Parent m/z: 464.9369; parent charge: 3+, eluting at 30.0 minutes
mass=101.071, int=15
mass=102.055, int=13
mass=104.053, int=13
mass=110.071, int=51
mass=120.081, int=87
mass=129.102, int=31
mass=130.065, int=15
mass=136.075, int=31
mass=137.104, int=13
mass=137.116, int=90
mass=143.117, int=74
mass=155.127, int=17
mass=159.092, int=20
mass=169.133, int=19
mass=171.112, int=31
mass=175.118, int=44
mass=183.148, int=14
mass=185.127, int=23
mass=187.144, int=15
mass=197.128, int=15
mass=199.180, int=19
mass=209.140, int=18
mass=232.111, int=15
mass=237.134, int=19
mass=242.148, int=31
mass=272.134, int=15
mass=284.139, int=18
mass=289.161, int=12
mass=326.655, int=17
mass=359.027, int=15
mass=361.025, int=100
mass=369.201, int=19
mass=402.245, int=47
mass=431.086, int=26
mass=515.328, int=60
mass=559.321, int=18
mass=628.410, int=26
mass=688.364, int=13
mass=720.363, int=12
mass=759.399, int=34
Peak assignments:
175.12 y1
289.16 y2
402.25 y3
515.33 y4
628.41 y5
237.13 b2
326.66 b6^2
272.13 y2-NH3
209.14 a2
110.07 immonium H
Proposed sequence: HVKN[+0.9840]GDILLLNR
Est. probability: 0.95
Runners-up: nothing close
Mods: deamidation on N4
Chemical formula: C61H105N19O18
Calculated mass: 1391.7885 Da
Error: +0.3 ppm
Matched intensity: 26%
Cleavages seen: 7 of 11
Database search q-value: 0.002
Protein: DNA-directed RNA polymerase I subunit RPA1 (POLR1A, O95602)
Residues: 541-552
Measured neutral mass: 1391.789 Da
Residues the ladder does not order: H1-V2, K3-D6

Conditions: In terms of species, the sample is from Homo sapiens. The protein sample was treated with trypsin for digestion. MS/MS on Q Exactive, fragmentation by HCD.